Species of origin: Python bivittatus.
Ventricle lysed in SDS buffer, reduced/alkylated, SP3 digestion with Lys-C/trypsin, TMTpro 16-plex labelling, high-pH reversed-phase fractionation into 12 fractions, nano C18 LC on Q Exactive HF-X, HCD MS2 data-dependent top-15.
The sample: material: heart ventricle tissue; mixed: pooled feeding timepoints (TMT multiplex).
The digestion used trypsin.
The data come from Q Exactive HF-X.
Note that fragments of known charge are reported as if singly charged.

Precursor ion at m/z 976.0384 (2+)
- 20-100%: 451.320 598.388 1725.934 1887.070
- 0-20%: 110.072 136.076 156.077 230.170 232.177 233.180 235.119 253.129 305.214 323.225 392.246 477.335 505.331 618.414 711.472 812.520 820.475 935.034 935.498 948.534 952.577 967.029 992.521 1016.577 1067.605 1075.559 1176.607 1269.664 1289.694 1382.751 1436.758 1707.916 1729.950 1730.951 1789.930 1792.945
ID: [+304.2071]-SILSDDGM[+15.9949]TLFK[+304.2071]
Probability correct: 99%
Mods: a TMTpro tag on the N-terminus, oxidation on M8 and a TMTpro tag on K12
Monoisotopic mass: 1950.0629 Da
Mass error: -0.3 ppm
Matched intensity: 48%
Bond coverage: 10 of 11
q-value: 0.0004
Protein: Tether containing UBX domain for GLUT4 isoform X1 (ASPSCR1, A0A9F2PN57)
Fragment ions: 451.320 -> y1, 598.388 -> y2, 711.472 -> y3, 812.520 -> y4, 1016.577 -> y6, 392.246 -> b1, 505.331 -> b2, 618.414 -> b3, 820.475 -> b5, 935.498 -> b6, 992.521 -> b7, 952.577 -> y6-CH4SO, 1067.605 -> y7-CH4SO, 1269.664 -> y9-CH4SO, 1382.751 -> y10-CH4SO, 1075.559 -> b8-CH4SO, 1176.607 -> b9-CH4SO, 1289.694 -> b10-CH4SO, 1436.758 -> b11-CH4SO, 477.335 -> a2, 967.029 -> p-H2O^2, 305.214 -> whole tag